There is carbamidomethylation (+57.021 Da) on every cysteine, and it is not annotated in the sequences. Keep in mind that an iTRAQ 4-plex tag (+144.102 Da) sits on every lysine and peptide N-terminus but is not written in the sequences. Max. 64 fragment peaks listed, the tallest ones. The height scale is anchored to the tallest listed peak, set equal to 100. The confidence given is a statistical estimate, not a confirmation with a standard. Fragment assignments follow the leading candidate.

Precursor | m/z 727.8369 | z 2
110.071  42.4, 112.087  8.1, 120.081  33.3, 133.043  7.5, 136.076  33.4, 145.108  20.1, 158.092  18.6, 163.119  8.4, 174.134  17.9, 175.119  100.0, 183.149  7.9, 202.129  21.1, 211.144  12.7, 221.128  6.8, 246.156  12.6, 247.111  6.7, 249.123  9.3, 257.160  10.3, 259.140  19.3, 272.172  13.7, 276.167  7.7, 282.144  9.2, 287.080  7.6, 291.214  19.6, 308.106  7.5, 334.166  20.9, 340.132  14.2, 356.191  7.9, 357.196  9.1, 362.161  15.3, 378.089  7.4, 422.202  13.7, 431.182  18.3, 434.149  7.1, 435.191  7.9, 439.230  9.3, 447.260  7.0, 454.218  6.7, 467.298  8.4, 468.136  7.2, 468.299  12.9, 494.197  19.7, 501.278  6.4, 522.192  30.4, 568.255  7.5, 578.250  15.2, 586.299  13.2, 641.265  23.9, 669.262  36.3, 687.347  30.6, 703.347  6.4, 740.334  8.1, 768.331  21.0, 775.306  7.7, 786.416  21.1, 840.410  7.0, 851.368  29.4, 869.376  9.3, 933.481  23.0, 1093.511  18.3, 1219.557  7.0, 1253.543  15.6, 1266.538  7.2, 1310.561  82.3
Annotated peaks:
m/z 175.119: y(1) +R
m/z 276.167: y(2) +T
m/z 439.230: y(3) +Y
m/z 586.299: y(4) +F
m/z 687.347: y(5) +T
m/z 786.416: y(6) +V
m/z 933.481: y(7) +F
m/z 1093.511: y(8) +C
m/z 1253.543: y(9) +C
m/z 202.129: b(1) +G
m/z 362.161: b(2) +C
m/z 522.192: b(3) +C
m/z 669.262: b(4) +F
m/z 768.331: b(5) +V
m/z 869.376: b(6) +T
m/z 158.092: y(1)-NH3
m/z 259.140: y(2)-NH3
m/z 422.202: y(3)-NH3
m/z 851.368: b(6)-H2O
m/z 174.134: a(1)
m/z 334.166: a(2)
m/z 494.197: a(3)
m/z 641.265: a(4)
m/z 740.334: a(5)
m/z 221.128: TF-CO internal
m/z 249.123: TF internal
m/z 308.106: CF internal
m/z 468.136: CCF internal
m/z 112.087: R-NH3 immonium
m/z 120.081: F immonium
m/z 133.043: C(cam) immonium
m/z 136.076: Y immonium
m/z 145.108: whole tag
Best match: GCCFVTFYTR [near certain, 99%]
Chemical formula: C62[13C]3H95N16[15N]O17S2
Intensity explained: 63%
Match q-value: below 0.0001
Stretches of unproven order: none

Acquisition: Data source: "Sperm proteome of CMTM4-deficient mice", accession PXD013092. The origin of the sample is Mus musculus. Sample details: material: sperm; itraq mix: Cmtm4 knockout and wild type. For digestion, trypsin was used. Data acquired on Q Exactive.